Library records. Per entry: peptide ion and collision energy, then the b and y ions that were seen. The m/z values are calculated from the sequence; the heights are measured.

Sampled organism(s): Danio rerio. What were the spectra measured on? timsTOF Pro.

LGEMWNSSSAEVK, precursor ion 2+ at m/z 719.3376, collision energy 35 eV
246.181 39 y2
300.155 39 b3
431.196 100 b4
446.261 12 y4
533.293 34 y5
617.275 9 b5
620.325 29 y6
707.357 44 y7
821.400 71 y8
1007.479 9 y9
1063.451 20 b10
1138.520 18 y10
1192.494 7 b11
1291.562 15 b12

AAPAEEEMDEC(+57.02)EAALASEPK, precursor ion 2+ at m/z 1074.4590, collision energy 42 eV
244.166 37 y2
311.171 64 b4
373.208 37 y3
440.214 53 b5
460.240 37 y4
531.277 66 y5
569.257 27 b6
644.361 80 y6
698.299 46 b7
715.398 21 y7
786.436 19 y8
829.340 10 b8
915.478 33 y9
944.367 9 b9
1073.409 10 b10
1075.509 100 y10
1204.551 33 y11
1233.440 34 b11
1319.578 20 y12
1362.482 37 b12
1579.661 11 y14

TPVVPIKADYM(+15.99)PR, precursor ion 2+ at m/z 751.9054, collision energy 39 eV
199.108 30 b2
272.172 14 y2
298.176 63 b3
397.245 100 b4
419.207 8 y3
494.297 7 b5
582.270 18 y4
607.381 12 b6
697.297 7 y5
735.476 20 b7
768.334 42 y6
806.513 11 b8
896.429 26 y7
921.540 3 b9
1009.514 34 y8
1106.566 73 y9
1205.635 4 y10
1304.703 17 y11

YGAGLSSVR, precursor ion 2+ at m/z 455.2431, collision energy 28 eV
221.092 22 b2
274.187 18 y2
349.151 19 b4
361.219 11 y3
448.251 70 y4
561.336 28 y5
618.357 100 y6
689.394 33 y7
746.416 78 y8

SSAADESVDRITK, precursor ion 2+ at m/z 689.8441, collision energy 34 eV
246.108 14 b3
248.160 22 y2
317.146 32 b4
361.245 18 y3
432.173 49 b5
517.346 73 y4
561.215 23 b6
632.373 36 y5
648.247 29 b7
731.441 70 y6
747.316 4 b8
818.473 100 y7
862.342 10 b9
947.516 48 y8
1018.444 13 b10
1062.543 66 y9
1131.528 12 b11
1133.580 27 y10
1204.617 10 y11
1232.575 8 b12

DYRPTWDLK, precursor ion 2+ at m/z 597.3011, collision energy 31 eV
260.197 22 y2
279.098 7 b2
375.224 12 y3
435.199 20 b3
532.251 13 b4
561.303 5 y4
633.299 17 b5
662.351 15 y5
759.404 26 y6
819.378 52 b6
915.505 12 y7
934.405 100 b7
1047.489 15 b8
1078.568 7 y8

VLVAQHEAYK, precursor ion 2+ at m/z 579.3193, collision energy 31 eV
213.160 93 b2
310.176 26 y2
312.228 77 b3
381.213 26 y3
383.265 26 b4
510.256 66 y4
647.315 87 y5
648.383 33 b6
775.373 35 y6
777.425 11 b7
846.410 100 y7
848.462 28 b8
945.479 49 y8
1058.563 13 y9

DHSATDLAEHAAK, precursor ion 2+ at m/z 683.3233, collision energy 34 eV
218.150 40 y2
253.093 47 b2
289.187 26 y3
340.125 67 b3
411.162 61 b4
426.246 57 y4
512.210 36 b5
555.289 46 y5
626.326 21 y6
627.237 100 b6
739.410 41 y7
740.321 34 b7
811.358 31 b8
854.437 56 y8
940.401 23 b9
955.484 48 y9
1026.521 33 y10
1077.460 17 b10
1113.553 39 y11

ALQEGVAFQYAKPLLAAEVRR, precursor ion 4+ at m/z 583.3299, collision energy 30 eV
313.187 33 b3
315.688 22 y5++
351.206 40 y6++
407.748 20 y7++
430.288 24 y3
442.230 25 b4
464.290 19 y8++
499.251 34 b5
512.817 36 y9++
559.331 9 y4
576.864 37 y10++
612.383 47 y11++
630.368 64 y5
669.357 4 b7
693.914 100 y12++
701.405 16 y6
757.944 23 y13++
814.489 22 y7
831.478 27 y14++
866.996 27 y15++
916.531 17 y16++
927.573 12 y8
945.041 4 y17++
1009.563 23 y18++
1024.626 16 y9
1223.758 12 y11

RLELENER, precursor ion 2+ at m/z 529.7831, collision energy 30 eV
270.192 62 b2
304.162 20 y2
399.235 81 b3
418.204 55 y3
512.319 58 b4
547.247 52 y4
641.362 39 b5
660.331 100 y5
755.405 20 b6
789.374 35 y6
884.447 8 b7
902.458 50 y7

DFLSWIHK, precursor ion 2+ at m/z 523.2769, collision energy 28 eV
263.103 98 b2
284.172 100 y2
376.187 32 b3
397.256 36 y3
463.219 17 b4
583.335 93 y4
649.298 31 b5
670.367 76 y5
783.451 45 y6
899.441 8 b7

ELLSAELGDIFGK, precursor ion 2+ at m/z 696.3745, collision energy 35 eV
243.134 100 b2
351.203 49 y3
356.218 7 b3
443.250 10 b4
464.287 39 y4
514.287 19 b5
579.314 16 y5
636.335 35 y6
643.330 8 b6
749.419 29 y7
878.462 31 y8
949.499 25 y9
1036.531 41 y10
1149.615 17 y11

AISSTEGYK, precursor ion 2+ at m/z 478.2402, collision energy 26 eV
310.176 8 y2
359.193 27 b4
367.198 53 y3
496.240 19 y4
597.288 7 y5
684.320 15 y6
771.352 100 y7
884.436 5 y8

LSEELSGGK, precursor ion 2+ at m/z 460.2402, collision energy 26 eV
204.134 11 y2
261.156 12 y3
330.166 23 b3
348.188 55 y4
459.209 16 b4
461.272 24 y5
572.293 4 b5
590.314 39 y6
659.325 11 b6
719.357 50 y7
806.389 100 y8